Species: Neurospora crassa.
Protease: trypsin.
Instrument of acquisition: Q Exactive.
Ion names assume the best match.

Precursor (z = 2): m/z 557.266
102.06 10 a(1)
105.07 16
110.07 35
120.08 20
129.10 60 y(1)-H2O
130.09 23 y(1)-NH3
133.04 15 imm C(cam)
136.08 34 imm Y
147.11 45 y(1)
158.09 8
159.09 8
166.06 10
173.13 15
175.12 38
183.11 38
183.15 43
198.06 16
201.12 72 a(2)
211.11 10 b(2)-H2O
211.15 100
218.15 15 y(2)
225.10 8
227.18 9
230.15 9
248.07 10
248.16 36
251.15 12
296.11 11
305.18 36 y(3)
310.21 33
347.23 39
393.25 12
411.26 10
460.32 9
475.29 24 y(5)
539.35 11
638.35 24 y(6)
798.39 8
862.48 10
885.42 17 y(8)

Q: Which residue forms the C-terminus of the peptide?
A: Lysine, i.e. K.

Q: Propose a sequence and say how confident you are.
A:
* EVSC(+57.02)YGISAK, high

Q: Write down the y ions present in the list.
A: y1, y2, y3, y5, y6 and y8.

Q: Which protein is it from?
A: ADP-ribosylation factor family protein (NCU08618, Q7SFK1), residues 156 to 165.

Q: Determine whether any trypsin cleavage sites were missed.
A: Zero.

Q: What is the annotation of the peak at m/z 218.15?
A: The peak at m/z 218.15 is the ion y(2), which here means the last 2 residues (AK), charge 1+.